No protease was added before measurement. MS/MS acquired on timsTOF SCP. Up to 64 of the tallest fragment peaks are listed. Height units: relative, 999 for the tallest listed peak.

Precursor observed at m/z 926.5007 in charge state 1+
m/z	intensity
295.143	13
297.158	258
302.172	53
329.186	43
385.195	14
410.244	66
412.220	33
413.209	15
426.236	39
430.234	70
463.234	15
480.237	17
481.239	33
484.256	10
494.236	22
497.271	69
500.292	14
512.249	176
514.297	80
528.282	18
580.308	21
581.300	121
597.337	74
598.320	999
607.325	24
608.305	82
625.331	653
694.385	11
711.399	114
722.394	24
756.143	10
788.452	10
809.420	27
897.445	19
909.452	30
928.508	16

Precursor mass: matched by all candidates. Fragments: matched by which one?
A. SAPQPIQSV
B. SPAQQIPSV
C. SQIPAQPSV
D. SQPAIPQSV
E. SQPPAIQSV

C, sequence SQIPAQPSV. A count of matched b and y ions gives 3 for A, 5 for B, 10 for C, 5 for D and 4 for E.

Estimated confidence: very strong, 99%
What each peak is: 297.16 [int(PAQ)]; 302.17 [y3]; 329.19 [b3]; 410.24 [int(QIPA)]; 412.22 [y4-H2O]; 413.21 [y4-NH3]; 426.24 [b4]; 430.23 [y4]; 480.24 [b5-NH3]; 481.24 [int(PAQPS)]; 497.27 [b5]; 580.31 [y6-H2O]; 581.30 [y6-NH3]; 597.34 [a6]; 598.32 [y6]; 607.33 [b6-H2O]; 608.31 [b6-NH3]; 625.33 [b6]; 694.39 [y7-NH3]; 711.40 [y7]; 722.39 [b7]; 809.42 [b8]; 909.45 [precursor-NH3]